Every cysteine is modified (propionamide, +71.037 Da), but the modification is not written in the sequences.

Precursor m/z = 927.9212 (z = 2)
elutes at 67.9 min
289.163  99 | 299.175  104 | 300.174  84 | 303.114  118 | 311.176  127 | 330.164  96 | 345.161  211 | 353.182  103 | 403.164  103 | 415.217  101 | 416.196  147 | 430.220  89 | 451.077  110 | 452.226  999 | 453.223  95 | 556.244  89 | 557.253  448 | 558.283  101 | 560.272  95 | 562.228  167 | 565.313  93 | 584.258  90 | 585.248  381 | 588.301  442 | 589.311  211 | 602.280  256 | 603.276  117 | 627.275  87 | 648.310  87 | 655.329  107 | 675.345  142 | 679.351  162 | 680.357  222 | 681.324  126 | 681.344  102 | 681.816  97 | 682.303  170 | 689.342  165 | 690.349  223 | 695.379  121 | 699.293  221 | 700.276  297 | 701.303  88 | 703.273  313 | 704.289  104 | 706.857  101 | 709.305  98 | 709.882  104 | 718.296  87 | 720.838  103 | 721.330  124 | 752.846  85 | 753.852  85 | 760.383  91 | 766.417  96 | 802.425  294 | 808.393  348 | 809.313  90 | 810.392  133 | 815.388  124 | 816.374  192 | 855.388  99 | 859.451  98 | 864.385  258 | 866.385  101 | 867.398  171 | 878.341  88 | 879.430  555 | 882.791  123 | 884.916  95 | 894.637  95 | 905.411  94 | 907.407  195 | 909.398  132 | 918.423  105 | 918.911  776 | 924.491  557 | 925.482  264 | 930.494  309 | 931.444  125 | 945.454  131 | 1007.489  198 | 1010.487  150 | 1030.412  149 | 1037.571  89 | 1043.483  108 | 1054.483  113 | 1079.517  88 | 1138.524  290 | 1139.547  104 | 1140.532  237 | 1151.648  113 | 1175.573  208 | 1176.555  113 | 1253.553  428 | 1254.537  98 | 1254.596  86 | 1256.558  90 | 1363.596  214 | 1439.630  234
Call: QCLWDMQAENIYNR [high, 99%]
Modified residues: only the fixed ones | Calculated monoisotopic mass: 1853.8189 Da | Precursor mass error: +4.8 ppm | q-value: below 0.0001 | Source protein: Cytoplasmic dynein 1 heavy chain 1 (DYNC1H1, Q14204) | Neutral mass: 1853.828 Da | Termini: one end was not made by the enzyme | Residues whose order the peaks leave open: Q1-C2, N13-R14
Ions assigned: 289.163 = y2, 452.226 = y3, 565.313 = y4, 679.351 = y5, 808.393 = y6, 879.430 = y7, 1007.489 = y8, 1138.524 = y9, 1253.553 = y10, 627.275 = y10++, 1439.630 = y11, 303.114 = b2, 416.196 = b3, 602.280 = b4, 855.388 = y13-NH3++, 584.258 = b4-H2O, 585.248 = b4-NH3, 699.293 = b5-H2O, 700.276 = b5-NH3, 1030.412 = b8-NH3, 918.911 = p-H2O++

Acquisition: The material is from Homo sapiens. Digest: trypsin. The experiment used timsTOF Pro as its mass spectrometer.